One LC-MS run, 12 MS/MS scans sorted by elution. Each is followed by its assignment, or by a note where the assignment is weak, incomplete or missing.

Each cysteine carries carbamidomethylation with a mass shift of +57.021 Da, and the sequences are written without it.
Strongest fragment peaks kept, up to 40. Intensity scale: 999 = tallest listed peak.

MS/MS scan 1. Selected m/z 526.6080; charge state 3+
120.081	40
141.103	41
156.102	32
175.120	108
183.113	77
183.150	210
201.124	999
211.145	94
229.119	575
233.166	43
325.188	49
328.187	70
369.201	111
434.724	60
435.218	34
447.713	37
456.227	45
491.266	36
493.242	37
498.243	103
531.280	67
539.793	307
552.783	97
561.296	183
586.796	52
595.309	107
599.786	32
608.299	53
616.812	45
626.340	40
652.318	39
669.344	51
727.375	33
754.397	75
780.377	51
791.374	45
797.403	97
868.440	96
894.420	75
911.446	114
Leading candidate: DLVEPLNGAK(carb)EGHR
Chance of being right: 90%
Runners-up: none
Calculated mass: 1576.7958 Da
Bond coverage: 9 of 13
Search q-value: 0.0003
Explained peaks: 175.120 [y1], 369.201 [y3], 498.243 [y4], 669.344 [y5], 797.403 [y7], 911.446 [y8], 456.227 [y8^2], 561.296 [y10^2], 229.119 [b2], 328.187 [b3], 652.318 [y5-17], 780.377 [y7-17], 894.420 [y8-17], 447.713 [y8-17^2], 552.783 [y10-17^2], 616.812 [y11-18^2], 201.124 [a2], 183.150 [internal PL-28], 211.145 [internal PL], 325.188 [internal PLN]

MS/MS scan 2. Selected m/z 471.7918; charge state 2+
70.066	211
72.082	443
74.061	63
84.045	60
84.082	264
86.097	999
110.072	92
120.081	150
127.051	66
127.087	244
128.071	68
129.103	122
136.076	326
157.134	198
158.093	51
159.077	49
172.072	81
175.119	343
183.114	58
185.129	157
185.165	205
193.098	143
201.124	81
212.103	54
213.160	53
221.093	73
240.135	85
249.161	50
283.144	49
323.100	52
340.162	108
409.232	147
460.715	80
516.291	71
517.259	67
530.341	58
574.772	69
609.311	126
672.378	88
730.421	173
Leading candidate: AIVELAK(carb)R
Chance of being right: 40%
Runners-up: none
Explained peaks: 175.119 [y1], 530.341 [y4], 185.129 [b2], 158.093 [y1-17], 157.134 [a2], 72.082 [V immonium], 84.045 [E-18 immonium], 86.097 [L/I immonium]

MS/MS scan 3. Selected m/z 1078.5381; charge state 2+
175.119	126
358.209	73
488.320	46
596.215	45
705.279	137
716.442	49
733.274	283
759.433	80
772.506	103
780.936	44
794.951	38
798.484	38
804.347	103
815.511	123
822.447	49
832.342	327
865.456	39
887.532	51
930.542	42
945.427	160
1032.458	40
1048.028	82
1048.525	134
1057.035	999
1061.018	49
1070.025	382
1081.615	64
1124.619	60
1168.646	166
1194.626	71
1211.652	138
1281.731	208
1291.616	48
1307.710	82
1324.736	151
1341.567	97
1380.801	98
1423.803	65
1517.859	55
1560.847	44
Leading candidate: no confident match

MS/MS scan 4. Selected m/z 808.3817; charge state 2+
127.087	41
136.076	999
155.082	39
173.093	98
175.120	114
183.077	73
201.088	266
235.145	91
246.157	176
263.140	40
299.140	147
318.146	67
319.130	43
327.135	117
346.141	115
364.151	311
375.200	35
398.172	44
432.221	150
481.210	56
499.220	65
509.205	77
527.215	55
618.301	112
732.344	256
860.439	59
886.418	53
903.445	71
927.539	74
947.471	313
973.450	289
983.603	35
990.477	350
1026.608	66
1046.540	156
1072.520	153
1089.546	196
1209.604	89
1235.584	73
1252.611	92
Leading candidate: EAYYVSK(carb)NWGEAR
Chance of being right: 90%
Runners-up: none
Calculated mass: 1614.7427 Da
Bond coverage: 11 of 12
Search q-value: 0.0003
Explained peaks: 175.120 [y1], 246.157 [y2], 375.200 [y3], 432.221 [y4], 618.301 [y5], 732.344 [y6], 903.445 [y7], 990.477 [y8], 1089.546 [y9], 1252.611 [y10], 201.088 [b2], 364.151 [b3], 527.215 [b4], 886.418 [y7-17], 973.450 [y8-17], 1072.520 [y9-17], 1235.584 [y10-17], 183.077 [b2-18], 346.141 [b3-18], 509.205 [b4-18], 173.093 [a2], 499.220 [a4], 235.145 [internal YV-28], 263.140 [internal YV], 299.140 [internal YY-28], 327.135 [internal YY], 398.172 [internal AYY], 136.076 [Y immonium]

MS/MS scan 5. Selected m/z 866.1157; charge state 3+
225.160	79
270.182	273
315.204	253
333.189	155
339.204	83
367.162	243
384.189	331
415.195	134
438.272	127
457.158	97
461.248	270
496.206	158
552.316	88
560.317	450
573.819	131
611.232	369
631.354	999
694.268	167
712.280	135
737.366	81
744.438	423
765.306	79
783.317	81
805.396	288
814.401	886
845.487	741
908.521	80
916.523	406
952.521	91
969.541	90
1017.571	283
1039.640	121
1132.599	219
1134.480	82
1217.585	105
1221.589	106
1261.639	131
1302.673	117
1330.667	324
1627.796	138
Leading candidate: GLVVNEK(carb)SVPGPDEDTATIAVQSAR
Chance of being right: 90%
Runners-up: none
Calculated mass: 2595.3140 Da
Bond coverage: 13 of 24
Explained peaks: 333.189 [y3], 461.248 [y4], 560.317 [y5], 631.354 [y6], 744.438 [y7], 845.487 [y8], 916.523 [y9], 1017.571 [y10], 1132.599 [y11], 1261.639 [y12], 737.366 [y14^2], 1627.796 [y16], 814.401 [y16^2], 270.182 [b3], 969.541 [b9], 805.396 [y16-18^2], 952.521 [b9-17], 367.162 [internal PGPD], 415.195 [internal NEK(carb)], 457.158 [internal PDED], 496.206 [internal PGPDE], 611.232 [internal PGPDED]

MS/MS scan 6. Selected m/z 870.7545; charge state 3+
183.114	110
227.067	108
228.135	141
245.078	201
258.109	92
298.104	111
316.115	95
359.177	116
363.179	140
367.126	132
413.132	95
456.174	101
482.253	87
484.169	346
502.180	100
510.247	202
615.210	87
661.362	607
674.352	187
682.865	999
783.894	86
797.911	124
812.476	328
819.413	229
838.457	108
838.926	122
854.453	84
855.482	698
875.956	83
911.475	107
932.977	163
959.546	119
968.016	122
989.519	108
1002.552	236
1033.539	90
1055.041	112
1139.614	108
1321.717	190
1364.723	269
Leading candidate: EDADAMLNIASDPGAHFPQNAVK(carb)R
Chance of being right: 85%
Runners-up: none
Calculated mass: 2609.2292 Da
Bond coverage: 12 of 23
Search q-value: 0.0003
Explained peaks: 855.482 [y7], 1002.552 [y8], 1139.614 [y9], 1364.723 [y12], 682.865 [y12^2], 783.894 [y14^2], 819.413 [y15^2], 875.956 [y16^2], 932.977 [y17^2], 989.519 [y18^2], 1055.041 [y19^2], 245.078 [b2], 316.115 [b3], 502.180 [b5], 838.457 [y7-17], 674.352 [y12-17^2], 227.067 [b2-18], 298.104 [b3-18], 413.132 [b4-18], 484.169 [b5-18], 615.210 [b6-18], 228.135 [internal LN], 258.109 [internal ADA], 359.177 [internal MLN], 363.179 [internal PGAH], 510.247 [internal HFPQ]

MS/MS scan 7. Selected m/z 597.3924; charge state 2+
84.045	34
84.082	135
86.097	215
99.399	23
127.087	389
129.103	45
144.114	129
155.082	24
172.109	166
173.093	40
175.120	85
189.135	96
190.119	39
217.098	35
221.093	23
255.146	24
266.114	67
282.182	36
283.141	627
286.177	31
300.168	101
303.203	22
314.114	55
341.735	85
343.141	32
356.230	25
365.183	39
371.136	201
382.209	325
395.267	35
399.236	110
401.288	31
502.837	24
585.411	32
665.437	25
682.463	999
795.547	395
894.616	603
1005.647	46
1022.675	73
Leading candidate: K(carb)QVLPAIIIR
Chance of being right: 70%
Runners-up: (carb)-KQVLPAIIIR 20%
Explained peaks (first sequence): 175.120 [y1], 401.288 [y3], 585.411 [y5], 682.463 [y6], 341.735 [y6^2], 795.547 [y7], 894.616 [y8], 1022.675 [y9], 300.168 [b2], 399.236 [b3], 665.437 [y6-17], 1005.647 [y9-17], 283.141 [b2-17], 382.209 [b3-17], 144.114 [a1], 282.182 [internal LPA], 395.267 [internal LPAI], 84.045 [Q-17 immonium], 86.097 [L/I immonium]

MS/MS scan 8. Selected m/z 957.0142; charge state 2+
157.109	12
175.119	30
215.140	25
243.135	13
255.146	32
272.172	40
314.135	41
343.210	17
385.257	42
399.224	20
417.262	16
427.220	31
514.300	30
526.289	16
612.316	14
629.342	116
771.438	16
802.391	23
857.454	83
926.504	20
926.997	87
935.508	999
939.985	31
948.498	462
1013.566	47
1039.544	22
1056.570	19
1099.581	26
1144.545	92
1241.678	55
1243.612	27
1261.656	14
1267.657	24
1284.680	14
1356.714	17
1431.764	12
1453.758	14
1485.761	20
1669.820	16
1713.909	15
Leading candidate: RFLPDIDLEK(carb)EEIPR
Chance of being right: 85%
Runners-up: none
Calculated mass: 1912.0054 Da
Bond coverage: 8 of 14
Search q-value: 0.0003
Explained peaks: 175.119 [y1], 272.172 [y2], 385.257 [y3], 514.300 [y4], 1056.570 [y8], 1284.680 [y10], 417.262 [b3], 629.342 [b5], 857.454 [b7], 1099.581 [b9], 157.109 [y1-18], 255.146 [y2-17], 1039.544 [y8-17], 1267.657 [y10-17], 612.316 [b5-17], 948.498 [parent-17^2]

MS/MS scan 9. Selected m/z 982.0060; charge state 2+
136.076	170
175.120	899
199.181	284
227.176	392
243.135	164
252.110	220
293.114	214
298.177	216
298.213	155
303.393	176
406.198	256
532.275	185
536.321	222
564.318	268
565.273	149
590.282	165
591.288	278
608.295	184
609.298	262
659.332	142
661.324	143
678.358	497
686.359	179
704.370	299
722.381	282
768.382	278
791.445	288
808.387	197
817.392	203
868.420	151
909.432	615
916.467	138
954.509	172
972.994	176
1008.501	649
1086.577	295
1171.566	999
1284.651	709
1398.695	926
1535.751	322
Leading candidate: LLAEHNLYVTFEEIDR as its M+1 isotope
Chance of being right: 99%
Runners-up: none
Calculated mass: 1960.9894 Da
Bond coverage: 12 of 15
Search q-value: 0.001
Explained peaks: 175.120 [y1], 532.275 [y4], 661.324 [y5], 808.387 [y6], 909.432 [y7], 1008.501 [y8], 1171.566 [y9], 1284.651 [y10], 1398.695 [y11], 1535.751 [y12], 768.382 [y12^2], 868.420 [y14^2], 227.176 [b2], 298.213 [b3], 564.318 [b5], 678.358 [b6], 791.445 [b7], 954.509 [b8], 199.181 [a2], 536.321 [a5], 972.994 [parent-17^2], 243.135 [internal EI], 252.110 [internal HN], 136.076 [Y immonium]

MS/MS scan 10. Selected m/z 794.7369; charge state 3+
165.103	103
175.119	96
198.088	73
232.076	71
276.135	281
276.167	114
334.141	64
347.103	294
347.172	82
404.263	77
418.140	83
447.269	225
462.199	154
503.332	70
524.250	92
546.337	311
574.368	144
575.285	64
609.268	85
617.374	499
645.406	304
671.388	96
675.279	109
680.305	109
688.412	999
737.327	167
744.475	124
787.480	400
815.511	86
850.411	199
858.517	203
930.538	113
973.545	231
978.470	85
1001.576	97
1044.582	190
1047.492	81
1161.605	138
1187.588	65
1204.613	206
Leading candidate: FQADFAGIQSLCADAVAAVK(carb)TR
Chance of being right: 90%
Runners-up: none
Calculated mass: 2381.1798 Da
Bond coverage: 19 of 21
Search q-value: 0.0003
Explained peaks: 175.119 [y1], 276.167 [y2], 447.269 [y3], 546.337 [y4], 617.374 [y5], 688.412 [y6], 787.480 [y7], 858.517 [y8], 973.545 [y9], 1044.582 [y10], 1204.613 [y11], 276.135 [b2], 347.172 [b3], 462.199 [b4], 609.268 [b5], 680.305 [b6], 737.327 [b7], 850.411 [b8], 978.470 [b9], 671.388 [y6-17], 1187.588 [y11-17], 1047.492 [b10-18], 232.076 [internal CA], 334.141 [internal ADF], 347.103 [internal CAD], 418.140 [internal CADA]

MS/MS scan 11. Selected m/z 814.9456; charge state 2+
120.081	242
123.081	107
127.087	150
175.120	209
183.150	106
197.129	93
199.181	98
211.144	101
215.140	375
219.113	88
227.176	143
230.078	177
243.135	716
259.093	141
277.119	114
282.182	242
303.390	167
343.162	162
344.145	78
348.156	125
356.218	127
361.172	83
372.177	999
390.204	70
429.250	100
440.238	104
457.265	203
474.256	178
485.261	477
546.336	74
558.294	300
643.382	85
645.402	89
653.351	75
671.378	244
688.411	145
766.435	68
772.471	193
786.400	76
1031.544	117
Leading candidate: LEEIIPLAFELNN(deam)L
Chance of being right: 45%
Runners-up: LEEIIPLAFELN(deam)NL 40%
Explained peaks (first sequence): 361.172 [y3], 474.256 [y4], 1031.544 [y9], 243.135 [b2], 372.177 [b3], 485.261 [b4], 343.162 [y3-18], 344.145 [y3-17], 215.140 [a2], 457.265 [a4], 183.150 [internal IP-28], 199.181 [internal II-28], 211.144 [internal IP], 219.113 [internal AF], 227.176 [internal II], 230.078 [internal NN(deam)], 259.093 [internal EE], 277.119 [internal FE], 282.182 [internal PLA], 348.156 [internal AFE], 356.218 [internal EII], 390.204 [internal FEL], 429.250 [internal PLAF], 558.294 [internal PLAFE], 671.378 [internal PLAFEL], 120.081 [F immonium]

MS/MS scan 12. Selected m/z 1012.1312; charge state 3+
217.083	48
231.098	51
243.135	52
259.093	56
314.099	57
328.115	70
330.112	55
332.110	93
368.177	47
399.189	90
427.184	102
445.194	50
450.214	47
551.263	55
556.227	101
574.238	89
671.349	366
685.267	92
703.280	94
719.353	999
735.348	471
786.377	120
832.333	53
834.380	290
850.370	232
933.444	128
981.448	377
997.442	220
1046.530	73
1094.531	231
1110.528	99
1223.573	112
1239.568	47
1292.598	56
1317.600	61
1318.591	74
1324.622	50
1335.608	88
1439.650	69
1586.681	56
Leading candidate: ESDLEEFSK(carb)NILM(ox)DTELFDPATSGMR
Chance of being right: 90%
Runners-up: none
Calculated mass: 3033.3583 Da
Bond coverage: 16 of 25
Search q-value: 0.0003
Explained peaks: 450.214 [y4], 551.263 [y5], 719.353 [y7], 834.380 [y8], 981.448 [y9], 1094.531 [y10], 1223.573 [y11], 1324.622 [y12], 1439.650 [y13], 1586.681 [y14], 217.083 [b2], 332.110 [b3], 445.194 [b4], 574.238 [b5], 703.280 [b6], 1335.608 [b11], 314.099 [b3-18], 427.184 [b4-18], 556.227 [b5-18], 685.267 [b6-18], 832.333 [b7-18], 1317.600 [b11-18], 1318.591 [b11-17], 231.098 [internal TE], 243.135 [internal LE], 259.093 [internal EE]

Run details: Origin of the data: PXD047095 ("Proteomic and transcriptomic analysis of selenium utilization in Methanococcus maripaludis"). The sample originates from Methanococcus maripaludis. Sample conditions: strain: JJ (DSM 2067); genome: CP026606; material: cells; medium: McSe medium. The protease used was trypsin. The mass spectrometer used was Q Exactive, with HCD as the fragmentation method.